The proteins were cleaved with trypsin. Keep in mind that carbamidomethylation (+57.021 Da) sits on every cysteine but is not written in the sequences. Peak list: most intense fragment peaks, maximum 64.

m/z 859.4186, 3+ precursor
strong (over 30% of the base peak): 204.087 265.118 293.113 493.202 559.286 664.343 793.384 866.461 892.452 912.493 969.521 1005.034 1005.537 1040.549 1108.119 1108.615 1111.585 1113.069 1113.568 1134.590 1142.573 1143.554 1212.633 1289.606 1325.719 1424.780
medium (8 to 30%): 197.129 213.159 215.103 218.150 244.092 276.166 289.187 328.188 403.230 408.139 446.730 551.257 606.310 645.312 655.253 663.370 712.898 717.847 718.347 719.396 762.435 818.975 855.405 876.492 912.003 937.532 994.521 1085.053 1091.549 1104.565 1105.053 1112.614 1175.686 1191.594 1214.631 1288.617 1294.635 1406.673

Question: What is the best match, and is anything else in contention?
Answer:
1. YEDCADADLVVITAGAPQKPGETR, 0.99

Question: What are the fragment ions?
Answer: 912.493 -> y8 | 265.118 -> a2 | 1005.537 -> y20^2+ isotope | 1212.633 -> y12 | 1040.549 -> y10 | 1142.573 -> y22^2+ | 293.113 -> b2 | 969.521 -> y19^2+ | 1005.034 -> y20^2+ | 559.286 -> y5 | 1325.719 -> y13 | 1424.780 -> y14 | 1111.585 -> y11 | 663.370 -> y13^2+ | 912.003 -> y18^2+ | 408.139 -> b3 | 1085.053 -> y21^2+ | 876.492 -> y17^2+ | 762.435 -> y15^2+ | 712.898 -> y14^2+ | 818.975 -> y16^2+ | 328.188 -> int(DLV) | 276.166 -> y2 | 1288.617 -> precursor^2+ | 213.159 -> int(LV)

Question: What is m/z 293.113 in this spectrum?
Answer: m/z: 293.113 | Ion: b2 | Description: the first 2 residues (YE), charge 1+

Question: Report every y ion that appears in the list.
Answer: y2, y5, y8, y10, y11, y12, y13, y14, y15, y16, y17, y18, y19, y20, y21 and y22.

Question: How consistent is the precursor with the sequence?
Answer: The calculated value is m/z 859.4148, and the resulting error is +4.5 ppm.

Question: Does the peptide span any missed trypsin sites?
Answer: No.